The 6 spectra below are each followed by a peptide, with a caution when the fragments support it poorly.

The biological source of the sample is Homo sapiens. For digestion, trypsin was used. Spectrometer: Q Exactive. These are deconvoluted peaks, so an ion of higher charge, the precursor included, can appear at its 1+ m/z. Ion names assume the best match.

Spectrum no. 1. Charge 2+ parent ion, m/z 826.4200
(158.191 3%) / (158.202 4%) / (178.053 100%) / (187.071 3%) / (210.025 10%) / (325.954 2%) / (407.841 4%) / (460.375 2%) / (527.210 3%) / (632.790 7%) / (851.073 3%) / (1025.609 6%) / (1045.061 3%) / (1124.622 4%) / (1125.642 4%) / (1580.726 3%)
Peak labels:
* 187.071 = b2
* 527.210 = b5
* 1125.642 = y9
Peptide call: DAPQDFHPDRVKAR
Confidence: 60%

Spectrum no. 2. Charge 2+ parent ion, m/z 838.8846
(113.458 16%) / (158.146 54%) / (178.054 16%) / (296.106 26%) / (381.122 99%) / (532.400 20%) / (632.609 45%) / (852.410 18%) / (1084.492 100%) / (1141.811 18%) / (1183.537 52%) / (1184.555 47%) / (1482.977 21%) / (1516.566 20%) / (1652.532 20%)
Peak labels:
* 296.106 = a2
* 381.122 = b3
* 852.410 = y8
* 1084.492 = y10
Peptide call: C(cam)YGIVTMSSSTEVSR
Confidence: 60%

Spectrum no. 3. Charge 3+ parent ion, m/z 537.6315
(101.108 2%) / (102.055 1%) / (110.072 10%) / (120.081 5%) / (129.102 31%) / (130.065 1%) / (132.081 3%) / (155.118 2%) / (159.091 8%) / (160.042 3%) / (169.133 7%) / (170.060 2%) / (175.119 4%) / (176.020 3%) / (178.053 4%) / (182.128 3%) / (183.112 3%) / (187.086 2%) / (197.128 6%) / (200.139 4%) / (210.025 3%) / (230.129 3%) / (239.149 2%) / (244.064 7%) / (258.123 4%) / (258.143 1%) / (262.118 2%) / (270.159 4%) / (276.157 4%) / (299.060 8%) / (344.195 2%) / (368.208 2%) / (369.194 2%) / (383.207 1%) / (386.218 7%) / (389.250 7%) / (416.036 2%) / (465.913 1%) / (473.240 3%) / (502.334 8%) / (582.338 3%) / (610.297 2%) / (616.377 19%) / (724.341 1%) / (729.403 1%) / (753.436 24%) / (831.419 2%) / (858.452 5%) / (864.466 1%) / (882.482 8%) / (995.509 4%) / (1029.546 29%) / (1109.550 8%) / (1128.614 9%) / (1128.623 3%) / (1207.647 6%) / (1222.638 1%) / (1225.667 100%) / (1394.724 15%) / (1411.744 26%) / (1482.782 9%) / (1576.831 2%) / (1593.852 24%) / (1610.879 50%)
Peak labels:
* 110.072 = immonium H
* 120.081 = immonium F
* 175.119 = y1
* 386.218 = a3
* 582.338 = y6
* 729.403 = y7
* 864.466 = b7-H2O
* 882.482 = b7
* 1029.546 = b8
* 1610.879 = precursor
Peptide call: YHLVQQLFPGPGVR
Confidence: 60%

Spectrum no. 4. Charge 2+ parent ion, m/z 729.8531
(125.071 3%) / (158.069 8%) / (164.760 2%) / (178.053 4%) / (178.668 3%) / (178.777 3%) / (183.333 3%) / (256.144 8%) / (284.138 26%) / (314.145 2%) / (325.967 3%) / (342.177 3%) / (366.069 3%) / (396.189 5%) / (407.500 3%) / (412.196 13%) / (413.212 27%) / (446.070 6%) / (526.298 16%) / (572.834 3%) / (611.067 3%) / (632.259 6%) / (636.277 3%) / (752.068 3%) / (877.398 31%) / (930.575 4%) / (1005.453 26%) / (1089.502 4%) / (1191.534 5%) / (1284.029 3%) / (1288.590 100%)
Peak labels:
* 256.144 = internal-PW-CO
* 284.138 = internal-PW
* 412.196 = internal-PWQ
* 636.277 = y11-NH3^2
* 877.398 = y8
* 1005.453 = y9
* 1191.534 = y10
* 1288.590 = y11
Peptide call: GLPWQSSDQDVAR
Confidence: 90%
Formula: C62H95N19O22
Error: +1.2 ppm
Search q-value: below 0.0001

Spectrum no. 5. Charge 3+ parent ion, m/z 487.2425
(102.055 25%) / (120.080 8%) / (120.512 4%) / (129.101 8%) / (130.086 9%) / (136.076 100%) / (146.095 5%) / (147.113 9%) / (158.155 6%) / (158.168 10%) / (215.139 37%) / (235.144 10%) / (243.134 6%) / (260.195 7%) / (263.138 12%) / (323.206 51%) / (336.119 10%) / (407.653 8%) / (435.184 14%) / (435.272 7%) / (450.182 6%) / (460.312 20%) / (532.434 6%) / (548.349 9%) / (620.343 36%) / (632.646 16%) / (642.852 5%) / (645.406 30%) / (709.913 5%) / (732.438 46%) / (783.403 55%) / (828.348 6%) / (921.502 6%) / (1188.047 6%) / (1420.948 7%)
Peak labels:
* 102.055 = immonium E
* 129.101 = y1-H2O
* 130.086 = y1-NH3
* 136.076 = immonium Y
* 147.113 = y1
* 215.139 = internal-IE-CO
* 235.144 = a2
* 243.134 = internal-IE
* 260.195 = y2
* 263.138 = b2
* 336.119 = internal-YGD
* 435.184 = b4
* 460.312 = y4
* 620.343 = y5
* 783.403 = y6
Peptide call: VYGDIEYC(cam)SIIK
Confidence: 99%
Formula: C66H102N14O21S
Error: -0.5 ppm
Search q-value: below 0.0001

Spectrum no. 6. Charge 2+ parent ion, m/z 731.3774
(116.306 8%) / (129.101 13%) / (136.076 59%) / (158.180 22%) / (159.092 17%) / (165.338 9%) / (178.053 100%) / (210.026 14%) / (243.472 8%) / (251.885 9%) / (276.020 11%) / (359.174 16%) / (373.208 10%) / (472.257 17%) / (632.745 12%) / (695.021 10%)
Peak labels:
* 129.101 = y1-H2O
* 359.174 = b4
* 373.208 = y3
* 472.257 = b5
Peptide call: GGPFLFNAREPEK
Confidence: 90%
Formula: C67H100N18O19
Error: -0.7 ppm
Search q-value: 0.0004